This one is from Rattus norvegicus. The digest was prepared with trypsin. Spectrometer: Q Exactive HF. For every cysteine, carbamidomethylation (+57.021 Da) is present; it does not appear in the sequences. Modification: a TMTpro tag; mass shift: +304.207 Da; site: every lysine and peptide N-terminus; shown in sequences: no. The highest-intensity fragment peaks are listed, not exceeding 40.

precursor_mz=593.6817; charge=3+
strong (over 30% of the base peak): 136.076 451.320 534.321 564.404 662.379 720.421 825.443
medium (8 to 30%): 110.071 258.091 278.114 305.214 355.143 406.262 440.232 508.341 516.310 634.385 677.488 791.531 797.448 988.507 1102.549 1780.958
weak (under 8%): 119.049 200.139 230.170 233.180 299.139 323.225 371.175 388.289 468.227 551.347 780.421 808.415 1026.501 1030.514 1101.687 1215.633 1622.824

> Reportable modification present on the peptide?
None to report.

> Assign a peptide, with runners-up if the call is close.
TQQYYNILK 99%

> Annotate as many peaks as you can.
136.076 imm Y, 278.114 internal YN, 305.214 tag ion, 406.262 b(1), 451.320 y(1), 516.310 b(2)-H2O, 534.321 b(2), 564.404 y(2), 634.385 a(3), 662.379 b(3), 677.488 y(3), 791.531 y(4), 797.448 a(4), 808.415 b(4)-NH3, 825.443 b(4), 988.507 b(5), 1102.549 b(6), 1215.633 b(7)

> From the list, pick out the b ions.
b1, b2, b3, b4, b5, b6 and b7.